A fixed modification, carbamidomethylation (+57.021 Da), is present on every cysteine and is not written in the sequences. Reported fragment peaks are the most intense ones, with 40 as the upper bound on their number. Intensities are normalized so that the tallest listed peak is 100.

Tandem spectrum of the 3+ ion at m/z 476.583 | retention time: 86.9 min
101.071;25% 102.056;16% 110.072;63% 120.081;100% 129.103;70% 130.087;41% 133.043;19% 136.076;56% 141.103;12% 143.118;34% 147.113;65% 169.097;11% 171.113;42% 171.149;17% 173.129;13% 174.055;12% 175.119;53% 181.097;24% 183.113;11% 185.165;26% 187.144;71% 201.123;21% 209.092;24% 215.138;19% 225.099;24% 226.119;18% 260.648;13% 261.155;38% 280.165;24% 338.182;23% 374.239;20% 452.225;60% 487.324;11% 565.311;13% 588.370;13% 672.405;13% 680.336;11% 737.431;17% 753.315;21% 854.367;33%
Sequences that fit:
#1 HSINLDCTLLNK, firm
Modified residues: only the fixed ones
Calculated mass: 1426.7238 Da
Source protein: DUF155 domain-containing protein (CELE_ZK1010.2, G5EEZ0)
Neutral mass: 1426.727 Da
Order taken from the database: H1-S2
Annotated peaks:
101.071;25% [?] 102.056;16% [?] 110.072;63% [imm. H] 120.081;100% [?] 129.103;70% [y_1-H2O] 130.087;41% [y_1-NH3] 133.043;19% [imm. C(cam)] 136.076;56% [?] 141.103;12% [?] 143.118;34% [?] 147.113;65% [y_1] 169.097;11% [?] 171.113;42% [?] 171.149;17% [?] 173.129;13% [?] 174.055;12% [?] 175.119;53% [?] 181.097;24% [?] 183.113;11% [?] 185.165;26% [?] 187.144;71% [?] 201.123;21% [?] 209.092;24% [?] 215.138;19% [?] 225.099;24% [b_2] 226.119;18% [?] 260.648;13% [?] 261.155;38% [y_2] 280.165;24% [?] 338.182;23% [b_3] 374.239;20% [y_3] 452.225;60% [b_4] 487.324;11% [y_4] 565.311;13% [b_5] 588.370;13% [y_5] 672.405;13% [?] 680.336;11% [b_6] 737.431;17% [?] 753.315;21% [?] 854.367;33% [?]

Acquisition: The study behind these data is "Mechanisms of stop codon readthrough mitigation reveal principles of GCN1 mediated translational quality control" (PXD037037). The study's record names Caenorhabditis elegans and Homo sapiens. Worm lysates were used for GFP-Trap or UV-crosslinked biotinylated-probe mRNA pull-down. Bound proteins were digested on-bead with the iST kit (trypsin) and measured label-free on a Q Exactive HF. Proteolytic enzyme: trypsin. Fragmentation: HCD; instrument: Q Exactive HF.